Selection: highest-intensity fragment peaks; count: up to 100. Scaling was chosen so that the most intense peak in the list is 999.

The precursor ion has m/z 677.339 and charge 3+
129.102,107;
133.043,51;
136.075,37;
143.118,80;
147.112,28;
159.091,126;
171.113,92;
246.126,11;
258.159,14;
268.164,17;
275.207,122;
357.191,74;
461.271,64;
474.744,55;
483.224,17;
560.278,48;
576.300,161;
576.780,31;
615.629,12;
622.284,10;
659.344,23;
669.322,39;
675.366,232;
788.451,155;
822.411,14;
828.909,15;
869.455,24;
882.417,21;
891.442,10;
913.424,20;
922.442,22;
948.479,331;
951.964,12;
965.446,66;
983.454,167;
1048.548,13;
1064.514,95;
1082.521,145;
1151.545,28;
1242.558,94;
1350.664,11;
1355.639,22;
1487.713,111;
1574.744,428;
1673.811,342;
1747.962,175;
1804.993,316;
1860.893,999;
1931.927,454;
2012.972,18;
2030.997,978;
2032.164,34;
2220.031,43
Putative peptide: VAWVSHDSTVC(+57.02)LVDADKK - almost certain
Chemical formula: C88H140N24O29S
Explained intensity: 49%
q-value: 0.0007
Observed mass: 2028.995 Da
Order not fixed by the main ion series: V1-A2, D7-S8, A15-D16
Peak assignments: y1-H2O 129.102, immonium C(cam) 133.043, a2 143.118, y1 147.112, immonium W 159.091, b2 171.113, y2 275.207, b3 357.191, y4 461.271, y8++ 474.744, b9-H2O++ 483.224, y5 576.300, b12-H2O++ 669.322, y6 675.366, y7 788.451, b8 882.417, y8 948.479, b9-H2O 965.446, b9 983.454, b10-H2O 1064.514, b10 1082.521, b11 1242.558, y12 1350.664, b12 1355.639, y13 1487.713, y14 1574.744, y15 1673.811

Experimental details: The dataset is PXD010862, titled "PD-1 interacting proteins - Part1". Organism: Mus musculus. Sample conditions: material: CD4+ effector T cells; extract: Strep-Tactin affinity purification of PD-1 complexes. Digestion of the proteins employed trypsin. The instrument in this experiment was Orbitrap Fusion Lumos. Multiply charged fragments may be listed at their singly charged m/z, since the data were charge-deconvoluted.